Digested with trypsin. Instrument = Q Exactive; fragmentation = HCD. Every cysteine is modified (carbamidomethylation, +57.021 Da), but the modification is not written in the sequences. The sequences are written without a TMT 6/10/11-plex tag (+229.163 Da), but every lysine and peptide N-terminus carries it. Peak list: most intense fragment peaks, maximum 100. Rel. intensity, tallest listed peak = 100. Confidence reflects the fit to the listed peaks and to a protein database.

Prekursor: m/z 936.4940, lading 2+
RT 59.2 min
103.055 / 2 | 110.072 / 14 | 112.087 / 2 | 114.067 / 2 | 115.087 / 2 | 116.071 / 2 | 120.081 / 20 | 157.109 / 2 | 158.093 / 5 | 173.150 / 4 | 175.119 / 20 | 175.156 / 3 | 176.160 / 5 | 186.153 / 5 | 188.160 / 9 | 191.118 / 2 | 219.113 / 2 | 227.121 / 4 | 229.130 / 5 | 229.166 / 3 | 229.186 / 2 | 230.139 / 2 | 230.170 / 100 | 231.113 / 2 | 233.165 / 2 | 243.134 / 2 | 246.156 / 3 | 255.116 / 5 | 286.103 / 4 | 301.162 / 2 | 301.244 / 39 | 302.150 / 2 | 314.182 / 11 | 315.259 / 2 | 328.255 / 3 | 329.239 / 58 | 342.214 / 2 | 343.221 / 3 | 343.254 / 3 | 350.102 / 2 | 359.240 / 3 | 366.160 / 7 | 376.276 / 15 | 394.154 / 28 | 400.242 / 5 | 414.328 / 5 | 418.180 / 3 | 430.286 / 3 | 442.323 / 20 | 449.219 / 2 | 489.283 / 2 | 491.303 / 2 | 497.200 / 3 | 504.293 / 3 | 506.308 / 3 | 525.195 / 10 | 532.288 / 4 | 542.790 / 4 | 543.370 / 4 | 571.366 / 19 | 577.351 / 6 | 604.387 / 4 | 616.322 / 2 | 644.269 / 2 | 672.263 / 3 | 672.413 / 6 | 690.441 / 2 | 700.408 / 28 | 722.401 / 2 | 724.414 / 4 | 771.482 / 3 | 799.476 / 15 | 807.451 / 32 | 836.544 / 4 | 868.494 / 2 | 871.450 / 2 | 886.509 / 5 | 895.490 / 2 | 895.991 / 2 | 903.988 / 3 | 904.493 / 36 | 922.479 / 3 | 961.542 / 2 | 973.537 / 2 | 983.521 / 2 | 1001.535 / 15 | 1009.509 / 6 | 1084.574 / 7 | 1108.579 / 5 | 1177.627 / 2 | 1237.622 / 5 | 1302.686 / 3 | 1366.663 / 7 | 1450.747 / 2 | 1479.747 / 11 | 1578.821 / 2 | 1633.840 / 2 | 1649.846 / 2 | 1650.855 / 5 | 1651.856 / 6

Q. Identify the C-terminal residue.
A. It is arginine (R).

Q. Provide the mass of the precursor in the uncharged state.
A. That works out to 1870.973 Da: (m/z − 1.00728) × 2.

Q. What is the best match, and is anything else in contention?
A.
  VIEEVSDM[Oxidation]FAFIAR (99%)

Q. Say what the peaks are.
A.
y1	175.119
y2	246.156
y3	359.240
y4	506.308
y5	577.351
y6	724.414
y7	871.450
b1	329.239
b2	442.323
b3	571.366
b4	700.408
b5	799.476
b6	886.509
b7	1001.535
y1-H2O	157.109
y1-NH3	158.093
y2-NH3	229.130
y3-NH3	342.214
y4-NH3	489.283
y7-CH4SO	807.451
y8-CH4SO	922.479
y9-CH4SO	1009.509
y10-CH4SO	1108.579
y11-CH4SO	1237.622
y12-CH4SO	1366.663
y13-CH4SO	1479.747
b6-H2O	868.494
b7-H2O	983.521
b8-CH4SO	1084.574
b10-CH4SO	1302.686
a1	301.244
a2	414.328
a3	543.370
a4	672.413
a5	771.482
a7	973.537
p-CH4SO++	904.493
int(SDM[Oxidation])	350.102
imm(R-NH3)	112.087
imm(F)	120.081
whole tag	230.170